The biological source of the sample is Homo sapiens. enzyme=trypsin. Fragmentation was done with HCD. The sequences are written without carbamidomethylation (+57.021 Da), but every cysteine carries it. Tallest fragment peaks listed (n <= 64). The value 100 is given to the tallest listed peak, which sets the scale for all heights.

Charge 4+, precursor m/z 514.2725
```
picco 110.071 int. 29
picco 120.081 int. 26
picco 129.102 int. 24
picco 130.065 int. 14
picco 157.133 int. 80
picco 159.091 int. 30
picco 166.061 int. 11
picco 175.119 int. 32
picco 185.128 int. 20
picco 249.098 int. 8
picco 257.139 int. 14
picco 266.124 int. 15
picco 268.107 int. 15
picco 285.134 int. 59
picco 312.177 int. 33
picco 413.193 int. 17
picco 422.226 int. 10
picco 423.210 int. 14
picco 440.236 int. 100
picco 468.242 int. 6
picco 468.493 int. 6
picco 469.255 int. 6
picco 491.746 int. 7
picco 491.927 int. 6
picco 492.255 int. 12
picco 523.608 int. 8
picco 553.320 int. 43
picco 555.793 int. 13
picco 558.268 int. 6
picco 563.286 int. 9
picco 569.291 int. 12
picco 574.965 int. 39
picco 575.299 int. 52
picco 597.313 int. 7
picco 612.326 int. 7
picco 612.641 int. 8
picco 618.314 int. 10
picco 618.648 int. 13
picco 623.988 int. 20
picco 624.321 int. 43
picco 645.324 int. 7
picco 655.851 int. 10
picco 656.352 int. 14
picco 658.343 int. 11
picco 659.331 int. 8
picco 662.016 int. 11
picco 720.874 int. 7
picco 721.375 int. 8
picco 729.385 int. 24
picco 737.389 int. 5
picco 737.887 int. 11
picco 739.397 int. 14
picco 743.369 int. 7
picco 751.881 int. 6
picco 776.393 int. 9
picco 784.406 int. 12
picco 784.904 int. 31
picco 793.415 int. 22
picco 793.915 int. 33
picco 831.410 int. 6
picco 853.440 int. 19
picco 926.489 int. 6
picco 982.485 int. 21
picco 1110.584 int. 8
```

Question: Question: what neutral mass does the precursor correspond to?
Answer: The neutral mass is 2053.061 Da, from (m/z − 1.00728) × 4.

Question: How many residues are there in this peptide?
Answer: 16 residues in total.

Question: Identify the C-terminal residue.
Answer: R = arginine.

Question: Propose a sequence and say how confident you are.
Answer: ALFHQFSLKENWLQHR - high

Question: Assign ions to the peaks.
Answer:
- 440.236: y3+
- 157.133: a2+
- 285.134: int(FH)
- 575.299: y13+++ isotope
- 624.321: y14+++ isotope
- 553.320: y4+
- 574.965: y13+++
- 793.915: y12++ isotope
- 312.177: y2+
- 175.119: y1+
- 784.904: y12-NH3++
- 159.091: imm(W)
- 110.071: imm(H)
- 120.081: imm(F)
- 729.385: y11++
- 793.415: y12++
- 982.485: y7+
- 185.128: b2+
- 623.988: y14+++
- 853.440: y6+
- 413.193: int(FHQ)
- 266.124: int(HQ)
- 739.397: y5+
- 656.352: y10++ isotope
- 423.210: y3-NH3+
- 257.139: int(FH-CO)
- 555.793: y8++
- 784.406: y12-H2O++
- 658.343: b11++
- 655.851: y10++
- 422.226: y3-H2O+
- 1110.584: y8+
- 721.375: y11-NH3++ isotope
- 597.313: b5+
- 491.746: y7++
- 720.874: y11-NH3++
- 558.268: int(KENW)
- 469.255: b4+
- 468.493: y14++++ isotope
- 926.489: b8-H2O+
- 468.242: y14++++
- 831.410: b7+